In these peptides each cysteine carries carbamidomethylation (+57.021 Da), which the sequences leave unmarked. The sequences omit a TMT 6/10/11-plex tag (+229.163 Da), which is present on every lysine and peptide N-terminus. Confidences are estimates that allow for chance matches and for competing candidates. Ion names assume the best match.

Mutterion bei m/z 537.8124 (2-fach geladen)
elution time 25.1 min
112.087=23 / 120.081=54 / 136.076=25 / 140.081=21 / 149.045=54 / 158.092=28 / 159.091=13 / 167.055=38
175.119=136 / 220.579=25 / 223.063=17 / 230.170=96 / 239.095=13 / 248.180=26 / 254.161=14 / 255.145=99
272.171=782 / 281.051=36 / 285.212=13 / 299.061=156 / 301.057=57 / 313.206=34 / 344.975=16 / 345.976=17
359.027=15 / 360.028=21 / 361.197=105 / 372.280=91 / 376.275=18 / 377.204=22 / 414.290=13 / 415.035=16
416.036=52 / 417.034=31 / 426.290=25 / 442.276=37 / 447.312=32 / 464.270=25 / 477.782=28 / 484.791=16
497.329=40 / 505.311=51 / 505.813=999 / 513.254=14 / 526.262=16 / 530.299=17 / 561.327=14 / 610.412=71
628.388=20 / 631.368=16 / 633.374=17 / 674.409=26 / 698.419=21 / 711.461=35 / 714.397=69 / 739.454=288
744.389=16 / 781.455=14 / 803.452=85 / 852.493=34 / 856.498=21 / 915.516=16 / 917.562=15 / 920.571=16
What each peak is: y1 at 175.119; y2 at 272.171; y6 at 698.419; b1 at 377.204; b3 at 561.327; b4 at 674.409; b5 at 803.452; y1-NH3 at 158.092; y2-H2O at 254.161; y2-NH3 at 255.145; b2-CH4SO at 426.290; b3-CH4SO at 497.329; b4-CH4SO at 610.412; b5-CH4SO at 739.454; precursor-CH4SO++ at 505.813; imm(R-NH3) at 112.087; whole tag at 230.170
Likeliest peptide: M[Oxidation]IALEPR (confidence 0.99)
Modifications: oxidation on M1 | Chemical formula: C44[13C]4H84N11[15N]O13S | Monoisotopic mass: 1073.6106 Da | Error: -0.3 ppm | Explained intensity: 65% | Precursor neutral mass: 1073.610 Da | Order not shown by the fragments: I2-A3

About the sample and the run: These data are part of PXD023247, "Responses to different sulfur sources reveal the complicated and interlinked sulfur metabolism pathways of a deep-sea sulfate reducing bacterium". Species of origin: Oceanidesulfovibrio marinus. Experimental condition: run type: fraction series; strain: CS1; material: cells. Proteolysis: trypsin. Fragmentation was carried out by HCD, with Q Exactive Plus as the instrument.